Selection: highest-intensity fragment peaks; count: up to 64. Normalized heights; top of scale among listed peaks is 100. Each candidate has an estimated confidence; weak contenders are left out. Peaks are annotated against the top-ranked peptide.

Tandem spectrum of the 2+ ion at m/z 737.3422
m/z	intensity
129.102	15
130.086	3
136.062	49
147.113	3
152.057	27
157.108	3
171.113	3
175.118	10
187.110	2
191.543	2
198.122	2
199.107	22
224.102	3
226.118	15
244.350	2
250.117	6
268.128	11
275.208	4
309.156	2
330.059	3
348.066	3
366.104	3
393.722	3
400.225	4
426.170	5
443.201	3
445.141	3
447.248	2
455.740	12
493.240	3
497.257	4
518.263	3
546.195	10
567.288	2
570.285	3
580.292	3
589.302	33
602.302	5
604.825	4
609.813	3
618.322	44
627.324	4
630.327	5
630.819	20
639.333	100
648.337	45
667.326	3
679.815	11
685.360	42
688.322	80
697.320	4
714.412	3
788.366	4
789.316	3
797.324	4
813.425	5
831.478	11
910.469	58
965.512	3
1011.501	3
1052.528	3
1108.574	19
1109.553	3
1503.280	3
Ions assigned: 175.118 y1 +R | 400.225 y3 +PQ | 685.360 y6 +PTS | 813.425 y7 +Q | 910.469 y8 +P | 455.740 y8²⁺ | 1108.574 y10 +PT | 199.107 b2 +TP | 366.104 b3 +S[+79.9663] | 789.316 b7 | 157.108 y1-H2O | 497.257 y9-H2O²⁺ | 589.302 y11-H3PO4²⁺ | 268.128 b3-H3PO4 | 445.141 b4-H2O | 546.195 b5-H2O | 171.113 a2
Ranking:
#1 TPS[+79.9663]PTPQPTSPQR, probability 0.99
Modified residues: phosphorylation on S3; Calculated mass: 1472.6661 Da; Mass error: +2.6 ppm; From protein: Microtubule-associated serine/threonine-protein kinase 4 (MAST4, O15021); Species: Homo sapiens; Neutral mass: 1472.670 Da

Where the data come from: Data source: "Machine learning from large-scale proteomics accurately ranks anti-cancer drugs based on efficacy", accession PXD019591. This one is from Homo sapiens. Recorded for this sample: material: cancer cell line. Digestion: trypsin. Acquisition: HCD on Q Exactive Plus.